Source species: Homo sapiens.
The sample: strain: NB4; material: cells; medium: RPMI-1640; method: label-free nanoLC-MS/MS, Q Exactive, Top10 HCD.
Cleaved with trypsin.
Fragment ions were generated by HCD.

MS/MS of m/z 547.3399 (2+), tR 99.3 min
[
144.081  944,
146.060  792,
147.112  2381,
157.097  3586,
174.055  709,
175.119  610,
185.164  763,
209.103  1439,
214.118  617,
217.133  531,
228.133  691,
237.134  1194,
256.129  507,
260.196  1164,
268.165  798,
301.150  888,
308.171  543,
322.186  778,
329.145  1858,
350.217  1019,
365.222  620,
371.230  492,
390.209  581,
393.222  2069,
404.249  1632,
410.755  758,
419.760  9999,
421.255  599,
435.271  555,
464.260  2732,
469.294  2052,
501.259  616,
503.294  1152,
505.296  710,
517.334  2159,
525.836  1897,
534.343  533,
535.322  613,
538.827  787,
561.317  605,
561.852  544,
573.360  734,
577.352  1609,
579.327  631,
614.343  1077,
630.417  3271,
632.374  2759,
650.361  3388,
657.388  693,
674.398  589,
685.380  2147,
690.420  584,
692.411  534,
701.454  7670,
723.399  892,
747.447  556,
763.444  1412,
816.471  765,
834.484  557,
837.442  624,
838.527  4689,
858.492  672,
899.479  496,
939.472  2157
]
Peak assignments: y1 at 147.112; y2 at 260.196; y4 at 404.249; y5 at 517.334; y6 at 630.417; y7 at 701.454; y8++ at 419.760; y9++ at 469.294; b1 at 157.097; b3 at 393.222; b4 at 464.260; b7 at 747.447; b8 at 834.484; y8-H2O++ at 410.755; b7-H2O++ at 365.222; b8-H2O at 816.471; precursor-NH3++ at 538.827; internal HA at 209.103; internal VH at 237.134; internal VHA at 308.171; internal HAI at 322.186; internal IIGS at 371.230; internal VHAI at 421.255; internal HAII at 435.271
Putative peptide: (+43.01)-LVHAIIGSLK (0.99)
Chemical formula: C50H88N14O13
Error: -0.3 ppm
Intensity explained: 53%
Bond coverage: 9 of 9
Species: Homo sapiens
Precursor neutral mass: 1092.665 Da
Order not fixed by the main ion series: none